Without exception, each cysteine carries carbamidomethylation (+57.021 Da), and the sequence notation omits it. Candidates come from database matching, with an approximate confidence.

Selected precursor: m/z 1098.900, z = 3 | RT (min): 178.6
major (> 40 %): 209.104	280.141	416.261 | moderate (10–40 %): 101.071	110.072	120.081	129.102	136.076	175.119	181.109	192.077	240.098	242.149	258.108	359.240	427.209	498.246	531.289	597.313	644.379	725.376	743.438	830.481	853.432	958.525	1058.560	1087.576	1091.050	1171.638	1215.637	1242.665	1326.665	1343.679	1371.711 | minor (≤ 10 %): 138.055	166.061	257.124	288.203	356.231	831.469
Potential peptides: {"AHAFAVQQKEQELQQTLQQEQSVLDQLR via the M+1 peak": 0.75, "another sequence or form": 0.25}
Observed mass: 3293.678 Da (M+1 peak)
Fragment ions:
- 101.071: immonium Q
- 110.072: immonium H
- 120.081: immonium F
- 175.119: y_1
- 181.109: a_2
- 209.104: b_2
- 240.098: EQ-H2O internal
- 242.149: LQ internal
- 257.124: QQ internal
- 258.108: EQ internal
- 280.141: b_3
- 288.203: y_2
- 416.261: y_3
- 427.209: b_4
- 498.246: b_5
- 531.289: y_4
- 597.313: b_6
- 644.379: y_5
- 725.376: b_7
- 743.438: y_6
- 830.481: y_7
- 853.432: b_8
- 958.525: y_8
- 1087.576: y_9
- 1215.637: y_10
- 1326.665: y_11-NH3
- 1343.679: y_11

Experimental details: Species: Homo sapiens. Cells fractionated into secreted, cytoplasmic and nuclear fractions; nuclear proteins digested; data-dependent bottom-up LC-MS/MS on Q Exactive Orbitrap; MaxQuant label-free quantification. Recorded for this sample: material: primary fibroblasts; treatment: untreated control; extract: nuclear protein fraction; method: LC-MS/MS Q Exactive, data-dependent, label-free. enzyme=trypsin. Fragmentation used: HCD.